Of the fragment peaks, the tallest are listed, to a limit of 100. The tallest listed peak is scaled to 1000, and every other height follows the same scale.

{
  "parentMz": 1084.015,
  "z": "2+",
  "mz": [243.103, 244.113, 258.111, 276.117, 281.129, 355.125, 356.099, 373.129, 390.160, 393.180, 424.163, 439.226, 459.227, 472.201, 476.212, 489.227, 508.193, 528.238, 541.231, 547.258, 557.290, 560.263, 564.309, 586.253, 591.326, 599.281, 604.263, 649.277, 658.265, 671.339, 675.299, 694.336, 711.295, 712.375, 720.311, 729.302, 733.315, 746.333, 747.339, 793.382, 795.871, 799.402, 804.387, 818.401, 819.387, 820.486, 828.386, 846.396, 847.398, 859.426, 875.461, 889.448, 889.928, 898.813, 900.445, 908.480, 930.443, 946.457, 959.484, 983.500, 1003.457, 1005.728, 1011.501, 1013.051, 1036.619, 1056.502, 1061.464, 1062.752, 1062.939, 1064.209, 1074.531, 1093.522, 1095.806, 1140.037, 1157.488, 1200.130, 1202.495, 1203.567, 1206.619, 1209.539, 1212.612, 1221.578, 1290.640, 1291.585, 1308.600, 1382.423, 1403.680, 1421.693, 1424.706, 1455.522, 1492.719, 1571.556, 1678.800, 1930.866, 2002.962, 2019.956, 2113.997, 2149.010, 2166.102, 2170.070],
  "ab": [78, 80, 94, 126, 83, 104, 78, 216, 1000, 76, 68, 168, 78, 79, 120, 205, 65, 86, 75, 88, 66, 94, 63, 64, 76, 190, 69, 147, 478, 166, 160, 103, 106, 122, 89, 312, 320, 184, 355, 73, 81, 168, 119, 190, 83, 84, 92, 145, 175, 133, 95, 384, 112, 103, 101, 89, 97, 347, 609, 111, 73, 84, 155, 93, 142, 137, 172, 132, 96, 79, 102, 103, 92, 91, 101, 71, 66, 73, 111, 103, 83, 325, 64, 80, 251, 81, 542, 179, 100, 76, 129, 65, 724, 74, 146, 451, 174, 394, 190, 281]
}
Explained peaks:
258.111  y2-H2O
276.117  y2
373.129  y3-NH3
390.160  y3
472.201  y4-NH3
476.212  b5
489.227  y4
547.258  b6
560.263  y5
586.253  b7-H2O
604.263  b7
658.265  y6-NH3
675.299  y6
729.302  y7-NH3
733.315  b8
746.333  y7
818.401  a9
828.386  b9-H2O
846.396  b9
859.426  y8
946.457  y9
959.484  b10
1056.502  b11-H2O
1074.531  b11
1093.522  y10
1203.567  b12-H2O
1221.578  b12
1308.600  b13
1403.680  b14-H2O
1421.693  b14
1492.719  b15
1678.800  b17
2002.962  b20-NH3
2019.956  b20
Proposed peptides:
  APSYGAGELLDFSLADAVNQE - 0.99
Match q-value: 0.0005
Observed mass: 2166.015 Da
Peptide ends: one end was not made by the enzyme

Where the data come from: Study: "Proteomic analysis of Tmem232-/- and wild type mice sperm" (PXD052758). This one is from Mus musculus. The sample: material: sperm from caudal epididymis; time: 8 weeks old; multiplexed genotypes: Tmem232 knockout and wild type. The protein sample was treated with trypsin for digestion. Mass spectrometer used: timsTOF Pro. Multiply charged fragments may be listed at their singly charged m/z, since the data were charge-deconvoluted.